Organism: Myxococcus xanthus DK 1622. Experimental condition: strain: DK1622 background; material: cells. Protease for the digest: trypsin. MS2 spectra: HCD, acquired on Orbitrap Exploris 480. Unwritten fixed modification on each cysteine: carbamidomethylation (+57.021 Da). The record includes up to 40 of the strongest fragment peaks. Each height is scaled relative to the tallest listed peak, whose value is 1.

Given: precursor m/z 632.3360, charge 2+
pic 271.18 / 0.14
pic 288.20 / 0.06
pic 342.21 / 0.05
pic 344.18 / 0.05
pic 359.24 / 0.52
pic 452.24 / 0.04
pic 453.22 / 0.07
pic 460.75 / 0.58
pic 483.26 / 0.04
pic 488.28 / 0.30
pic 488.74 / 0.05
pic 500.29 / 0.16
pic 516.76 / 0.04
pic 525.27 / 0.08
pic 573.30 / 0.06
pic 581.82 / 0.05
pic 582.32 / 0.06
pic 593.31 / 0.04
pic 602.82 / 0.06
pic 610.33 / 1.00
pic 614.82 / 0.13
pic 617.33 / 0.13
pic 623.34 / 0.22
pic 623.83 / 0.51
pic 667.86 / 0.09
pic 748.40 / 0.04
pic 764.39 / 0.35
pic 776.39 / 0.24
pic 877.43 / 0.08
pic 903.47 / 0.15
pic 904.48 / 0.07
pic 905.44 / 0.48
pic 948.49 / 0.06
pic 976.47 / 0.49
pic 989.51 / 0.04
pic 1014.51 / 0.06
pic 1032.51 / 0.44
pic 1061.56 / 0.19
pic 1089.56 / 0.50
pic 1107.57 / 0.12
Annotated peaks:
460.75 y7++
359.24 y3
623.83 precursor-NH3++
1089.56 b9
976.47 b8
905.44 b7
1032.51 y8-NH3
764.39 y6
488.28 y4
776.39 b6
623.34 precursor-H2O++
1061.56 a9
500.29 b4
903.47 y7-NH3
271.18 y2-NH3
617.33 y5
525.27 y8++
453.22 b7++
573.30 y9-NH3++
288.20 y2
582.32 y9++ isotope
488.74 b8++
581.82 y9++
344.18 b3
342.21 y3-NH3
516.76 y8-NH3++
748.40 a6
483.26 b4-NH3
452.24 y7-NH3++
Possible identities:
1. TLERFEEALR (prob. 99%)
Modified residues: none; Theoretical neutral mass: 1262.6619 Da; Bond coverage: 9 of 9; From protein: Tetratricopeptide repeat protein (MXAN_3218, Q1D7F6); Species: Myxococcus xanthus; Cleavage: one end was not made by the enzyme